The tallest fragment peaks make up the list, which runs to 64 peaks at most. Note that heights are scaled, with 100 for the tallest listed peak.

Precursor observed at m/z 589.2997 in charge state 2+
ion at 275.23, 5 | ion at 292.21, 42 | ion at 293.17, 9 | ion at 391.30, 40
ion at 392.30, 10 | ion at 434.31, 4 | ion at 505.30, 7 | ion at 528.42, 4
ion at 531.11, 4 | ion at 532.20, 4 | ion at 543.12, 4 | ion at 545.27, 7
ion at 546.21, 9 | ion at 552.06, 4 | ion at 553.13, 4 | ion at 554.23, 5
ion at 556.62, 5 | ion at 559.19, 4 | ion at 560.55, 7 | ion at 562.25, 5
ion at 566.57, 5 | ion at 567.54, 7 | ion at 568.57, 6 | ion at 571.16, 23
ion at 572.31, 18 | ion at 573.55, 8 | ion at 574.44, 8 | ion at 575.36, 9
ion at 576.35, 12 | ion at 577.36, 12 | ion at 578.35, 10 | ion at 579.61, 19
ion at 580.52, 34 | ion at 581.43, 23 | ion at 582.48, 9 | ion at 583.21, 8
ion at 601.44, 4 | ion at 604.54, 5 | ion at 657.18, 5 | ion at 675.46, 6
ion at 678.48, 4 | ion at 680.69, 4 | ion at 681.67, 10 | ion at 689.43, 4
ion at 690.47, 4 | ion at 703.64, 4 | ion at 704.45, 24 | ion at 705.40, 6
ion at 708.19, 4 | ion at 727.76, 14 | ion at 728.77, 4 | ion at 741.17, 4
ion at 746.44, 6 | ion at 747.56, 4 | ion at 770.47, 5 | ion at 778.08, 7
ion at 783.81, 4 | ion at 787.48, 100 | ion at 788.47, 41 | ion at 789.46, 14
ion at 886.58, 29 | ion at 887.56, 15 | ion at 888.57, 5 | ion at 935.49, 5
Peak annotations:
577.36  y5+
787.48  y7+
886.58  y8+
292.21  b2+
391.30  b3+
601.44  b5+
770.47  y7-NH3+
275.23  b2-NH3+
580.52  prec-H2O++
392.30  b3+ isotope
788.47  y7+ isotope
887.56  y8+ isotope
Putative IDs:
- YQVPLPDSMK (90%)
Molecular formula: C53H84N12O16S
Mass error: -0.0 ppm
Intensity explained: 46%
Bond coverage: 3 of 9
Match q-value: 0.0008
From protein: Trans-acting T-cell-specific transcription factor GATA-3 (GATA3, P23771)
Organism: Homo sapiens

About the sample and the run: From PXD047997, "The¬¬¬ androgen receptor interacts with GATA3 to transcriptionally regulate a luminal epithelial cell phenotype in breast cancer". Sample: Homo sapiens. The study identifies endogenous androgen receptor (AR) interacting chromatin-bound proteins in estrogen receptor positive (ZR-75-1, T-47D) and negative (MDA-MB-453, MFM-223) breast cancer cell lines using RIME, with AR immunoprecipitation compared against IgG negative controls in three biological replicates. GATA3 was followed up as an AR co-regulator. enzyme=trypsin. Which instrument and fragmentation? LTQ Orbitrap Velos and CID. Fragment m/z values are accurate only to about 0.5.